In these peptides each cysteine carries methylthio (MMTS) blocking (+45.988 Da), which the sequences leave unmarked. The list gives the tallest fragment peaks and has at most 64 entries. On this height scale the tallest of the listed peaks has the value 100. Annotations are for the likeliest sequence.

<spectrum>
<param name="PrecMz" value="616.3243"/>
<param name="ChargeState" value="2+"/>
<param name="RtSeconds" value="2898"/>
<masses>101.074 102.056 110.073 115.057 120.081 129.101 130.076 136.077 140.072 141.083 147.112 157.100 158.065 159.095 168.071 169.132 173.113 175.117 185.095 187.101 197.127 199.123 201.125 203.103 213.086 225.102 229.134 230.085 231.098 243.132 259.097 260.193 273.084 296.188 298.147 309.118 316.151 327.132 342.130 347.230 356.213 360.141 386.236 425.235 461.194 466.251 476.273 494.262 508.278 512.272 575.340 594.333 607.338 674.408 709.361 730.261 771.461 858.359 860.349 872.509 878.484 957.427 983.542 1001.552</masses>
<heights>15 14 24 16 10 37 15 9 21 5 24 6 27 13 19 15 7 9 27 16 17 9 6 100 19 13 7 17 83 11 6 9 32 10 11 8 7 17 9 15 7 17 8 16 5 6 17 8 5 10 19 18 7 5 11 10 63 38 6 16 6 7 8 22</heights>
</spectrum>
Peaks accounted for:
Imm-E	102.056
y1-18	129.101
y1	147.112
int PV	197.127
int SI	201.125
a2	203.103
b2-18	213.086
b2	231.098
int VES	316.151
b3-18	342.130
y3	347.230
b3	360.141
y7(2+)	386.236
b4	461.194
y4	476.273
int PVVES	512.272
y5	575.340
y6	674.408
y7	771.461
y8	872.509
y9-18	983.542
y9	1001.552
Interpretation: TEETPVVESIK [secure, 99%]
Molecular formula: C53H90N12O21
Monoisotopic mass: 1230.6343 Da
Mass error: -0.2 ppm
Explained intensity: 49%
Stretches of unproven order: T1-E2, S9-I10

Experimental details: The biological source of the sample is Solanum tuberosum. Experimental condition: material: tuber tissue. The peptides come from proteins digested with trypsin. Measured on Q Exactive.